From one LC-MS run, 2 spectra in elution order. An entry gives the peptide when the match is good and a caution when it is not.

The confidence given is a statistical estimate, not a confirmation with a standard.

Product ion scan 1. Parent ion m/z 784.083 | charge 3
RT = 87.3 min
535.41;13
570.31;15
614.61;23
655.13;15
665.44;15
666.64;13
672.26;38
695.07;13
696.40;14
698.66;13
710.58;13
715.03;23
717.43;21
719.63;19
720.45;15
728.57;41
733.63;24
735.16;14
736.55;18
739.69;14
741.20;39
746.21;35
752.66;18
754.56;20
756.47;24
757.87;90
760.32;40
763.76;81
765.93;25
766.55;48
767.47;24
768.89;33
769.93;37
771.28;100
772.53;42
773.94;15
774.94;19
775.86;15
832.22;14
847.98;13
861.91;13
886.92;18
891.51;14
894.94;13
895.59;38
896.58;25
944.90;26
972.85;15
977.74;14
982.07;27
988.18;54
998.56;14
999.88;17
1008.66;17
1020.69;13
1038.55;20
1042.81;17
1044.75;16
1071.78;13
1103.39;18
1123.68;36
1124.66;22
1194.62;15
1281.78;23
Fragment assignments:
665.44	y5
766.55	y6
895.59	y7
1008.66	y8
1123.68	y9
1194.62	y10
1281.78	y11
733.63	y13²⁺
998.56	b9
535.41	b10²⁺
614.61	b12²⁺
672.26	b13²⁺
728.57	b14²⁺
696.40	b7-H2O
767.47	y6 iso1
896.58	y7 iso1
1124.66	y9 iso1
Rank 1: IHFGTTGK[Carbamyl]LASADIETYLLEK
Confidence in the match: doubtful, 35%
Not ruled out: none close
Measured neutral mass: 2349.227 Da

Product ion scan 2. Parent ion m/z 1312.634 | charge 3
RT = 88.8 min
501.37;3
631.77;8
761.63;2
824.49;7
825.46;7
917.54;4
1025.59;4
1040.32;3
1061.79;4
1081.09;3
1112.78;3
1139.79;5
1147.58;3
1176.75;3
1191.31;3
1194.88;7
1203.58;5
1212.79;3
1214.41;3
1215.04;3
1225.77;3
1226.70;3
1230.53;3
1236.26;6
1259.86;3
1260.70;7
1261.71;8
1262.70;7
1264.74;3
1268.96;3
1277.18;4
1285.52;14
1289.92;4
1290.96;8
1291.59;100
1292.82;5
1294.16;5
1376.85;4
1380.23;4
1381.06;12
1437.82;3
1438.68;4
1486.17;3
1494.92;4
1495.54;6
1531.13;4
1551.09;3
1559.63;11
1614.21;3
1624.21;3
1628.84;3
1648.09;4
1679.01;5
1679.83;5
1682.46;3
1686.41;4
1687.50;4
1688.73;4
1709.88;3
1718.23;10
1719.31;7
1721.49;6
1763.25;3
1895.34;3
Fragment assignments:
631.77	y10²⁺
1376.85	y11
1648.09	y14
1763.25	y15
1259.86	y22²⁺
1494.92	y26²⁺
1176.75	b10
1289.92	b11
1531.13	b13
1718.23	b30²⁺
1895.34	b33²⁺
Rank 1: MVALM[Oxidation]QEKNDLQLQVQSEADSLADAEERC[Carbamidomethyl]DQLIK selected as M+1
Confidence in the match: tentative, 50%
Not ruled out: MVALM[Oxidation]QEKNDLQLQVQ[Deamidated]SEADSLADAEERC[Carbamidomethyl]DQLIK (doubtful, 20%); MVALM[Oxidation]QEKNDLQLQ[Deamidated]VQSEADSLADAEERC[Carbamidomethyl]DQLIK (doubtful, 5%)
Measured neutral mass: 3934.880 Da (M+1 peak)

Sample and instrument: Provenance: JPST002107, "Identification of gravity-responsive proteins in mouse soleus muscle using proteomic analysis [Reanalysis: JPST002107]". Sample organism: Mus musculus. Proteomic study of mouse soleus muscle under altered gravity (spaceflight, hypergravity and hindlimb unloading) to find gravity-responsive proteins linked to muscle and bone loss. Muscles from male C57BL/6J mice were analysed against matched controls, and soluble and insoluble protein fractions appear to have been measured separately. The digesting enzyme was trypsin. MS/MS on LTQ Orbitrap Elite, fragmentation by CID. The fragment scans are low resolution (about ±0.5 m/z).